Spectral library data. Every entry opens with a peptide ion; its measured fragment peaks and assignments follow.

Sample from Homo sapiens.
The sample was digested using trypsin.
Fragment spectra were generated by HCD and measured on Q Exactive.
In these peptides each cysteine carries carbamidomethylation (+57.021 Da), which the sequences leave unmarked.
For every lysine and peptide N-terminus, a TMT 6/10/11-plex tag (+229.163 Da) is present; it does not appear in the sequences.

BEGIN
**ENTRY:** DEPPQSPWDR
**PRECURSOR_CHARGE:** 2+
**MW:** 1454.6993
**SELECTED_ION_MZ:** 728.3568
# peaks
120.081;3
136.075;3
158.092;8 "y1-NH3"
159.091;6 "imm W"
173.149;6
175.112;2
175.119;68 "y1"
176.159;3
188.159;6
226.118;3 "int PQ"
230.170;46 "whole tag"
248.180;10
251.114;3
256.144;7 "int PW-CO"
273.212;15
284.139;14 "int PW"
296.124;2
313.151;6 "int PQS"
323.171;9 "int PPQ"
343.189;2
345.197;66 "b1"
376.275;17
382.207;2
399.165;10 "int PWD"
410.204;12 "int PPQS"
433.216;6
443.215;2 "y7++"
446.245;48 "a2"
459.198;3 "y3-NH3"
473.326;2
474.240;80 "b2"
505.317;8
513.244;3
530.234;9
556.250;16 "y4-NH3"
571.292;28 "b3"
573.277;20 "y4"
660.307;10 "y5"
685.370;7
716.297;7
719.348;3 "precursor-H2O++"
739.417;7
768.409;8 "a5"
771.337;2 "y6-NH3"
796.403;22 "b5"
808.362;21
855.438;6 "a6"
865.423;9 "b6-H2O"
866.410;3 "b6-NH3"
883.437;18 "b6"
885.425;12 "y7"
964.455;7 "y8-H2O"
965.447;10 "y8-NH3"
982.474;100 "y8"
1081.516;2
1093.502;9 "y9-H2O"
1111.516;31 "y9"
1174.544;2
1201.910;2
1226.536;3
1281.582;9
1297.579;18
1298.572;21
1300.590;24
END
Posterior probability: 0.99

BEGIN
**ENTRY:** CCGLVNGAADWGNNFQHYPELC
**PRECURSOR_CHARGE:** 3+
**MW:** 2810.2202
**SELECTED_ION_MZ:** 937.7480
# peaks
120.081;9 "imm F"
132.081;7
133.043;12 "imm C(cam)"
136.076;4 "imm Y"
138.056;8
159.092;41 "imm W"
162.022;16
169.098;4
172.072;13 "int NG"
179.049;54 "y1"
199.108;6 "int PE-CO"
214.119;4 "int VN"
221.103;5
227.103;24 "int PE"
230.171;27 "whole tag"
243.109;8 "int NGA"
248.181;12
249.099;4
256.130;4
258.626;6
261.124;3 "int YP"
271.141;7 "int VNG"
273.135;11 "int HY-CO"
274.119;6 "int DW-CO"
292.133;26 "y2"
301.130;16 "int HY"
302.114;3 "int DW"
304.131;5
340.187;11 "int PEL"
362.206;6 "a1"
376.277;9
390.201;12 "b1"
410.207;5
413.194;6 "int FQH"
429.187;5 "int QHY"
447.314;6
495.740;52
518.230;19 "y4"
522.239;6 "a2"
550.234;14 "b2"
607.255;48 "b3"
681.285;6
692.344;36 "a4"
698.302;6
720.339;100 "b4"
787.316;5
791.411;8 "a5"
818.347;3 "y6"
819.408;61 "b5"
833.374;6
836.433;6
844.342;7
861.364;9
933.452;26 "b6"
990.474;17 "b7"
1033.520;8 "a8"
1044.483;6 "b8-NH3"
1061.510;22 "b8"
1132.539;8 "b9"
1133.556;5
1230.550;7 "b10-NH3"
1247.570;36 "b10"
1248.707;5
2823.591;10
END
Posterior probability: 0.99